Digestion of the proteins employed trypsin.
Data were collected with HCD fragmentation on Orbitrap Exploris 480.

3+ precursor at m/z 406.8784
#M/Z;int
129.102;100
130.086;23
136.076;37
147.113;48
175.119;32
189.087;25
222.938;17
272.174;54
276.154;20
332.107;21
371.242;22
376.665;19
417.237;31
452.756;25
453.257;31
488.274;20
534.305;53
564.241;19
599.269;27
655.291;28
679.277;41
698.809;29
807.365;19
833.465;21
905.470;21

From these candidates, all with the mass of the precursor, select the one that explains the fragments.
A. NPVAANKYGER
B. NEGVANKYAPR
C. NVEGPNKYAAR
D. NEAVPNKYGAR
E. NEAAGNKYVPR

E: NEAAGNKYVPR. The b and y ions that match come to 1 for A, 3 for B, 1 for C, 3 for D and 8 for E.

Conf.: 0.99
Identified fragments: 175.119 y1, 272.174 y2, 371.242 y3, 534.305 y4, 833.465 y7, 417.237 y7++, 452.756 y8++, 488.274 y9++, 136.076 imm. Y